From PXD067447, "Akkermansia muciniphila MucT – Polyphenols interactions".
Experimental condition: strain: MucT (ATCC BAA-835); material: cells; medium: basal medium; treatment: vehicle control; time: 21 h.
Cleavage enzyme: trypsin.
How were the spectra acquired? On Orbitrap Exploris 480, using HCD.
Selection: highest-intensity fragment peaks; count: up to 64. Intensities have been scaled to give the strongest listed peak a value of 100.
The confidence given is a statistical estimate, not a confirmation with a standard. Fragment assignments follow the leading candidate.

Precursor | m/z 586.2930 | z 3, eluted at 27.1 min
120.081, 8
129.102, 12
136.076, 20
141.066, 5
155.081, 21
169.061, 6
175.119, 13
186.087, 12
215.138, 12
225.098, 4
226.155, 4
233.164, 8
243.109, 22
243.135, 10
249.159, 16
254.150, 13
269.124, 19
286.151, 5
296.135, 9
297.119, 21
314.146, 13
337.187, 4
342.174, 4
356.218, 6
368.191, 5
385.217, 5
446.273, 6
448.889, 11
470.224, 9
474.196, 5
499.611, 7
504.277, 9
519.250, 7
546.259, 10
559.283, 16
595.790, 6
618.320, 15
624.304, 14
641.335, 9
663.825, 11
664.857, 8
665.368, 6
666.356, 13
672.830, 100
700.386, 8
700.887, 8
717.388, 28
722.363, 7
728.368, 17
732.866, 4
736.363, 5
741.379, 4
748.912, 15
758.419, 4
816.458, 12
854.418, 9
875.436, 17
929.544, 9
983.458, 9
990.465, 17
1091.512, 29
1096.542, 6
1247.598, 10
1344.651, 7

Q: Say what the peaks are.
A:
m/z 175.12: y1 +R
m/z 504.28: y4 +TLD
m/z 641.34: y5 +H
m/z 728.37: y6 +S
m/z 875.44: y7 +F
m/z 990.47: y8 +D
m/z 1091.51: y9 +T
m/z 546.26: y9 2+
m/z 595.79: y10 2+ +V
m/z 1247.60: y11 +G
m/z 624.30: y11 2+
m/z 1344.65: y12 +P
m/z 672.83: y12 2+
m/z 722.36: y13 2+ +V
m/z 186.09: b2 +AN
m/z 243.11: b3 +G
m/z 314.15: b4 +A
m/z 666.36: b8
m/z 385.22: y3-H2O
m/z 663.83: y12-H2O 2+
m/z 169.06: b2-NH3
m/z 225.10: b3-H2O
m/z 296.14: b4-H2O
m/z 297.12: b4-NH3
m/z 286.15: a4
m/z 155.08: internal-PG
m/z 215.14: internal-TL
m/z 254.15: internal-VPG
m/z 342.17: internal-NGAV
m/z 470.22: internal-PGVTD
m/z 120.08: Imm-F

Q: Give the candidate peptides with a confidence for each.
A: ANGAVPGVTDFSHTLDR - high, 99%
Probably co-isolated: EILVVVSEGAR/2 at m/z 586.34, with b2 243.14, b3 356.22, y5 519.25, y6 618.32, y7 717.39, y8 816.46, y9 929.54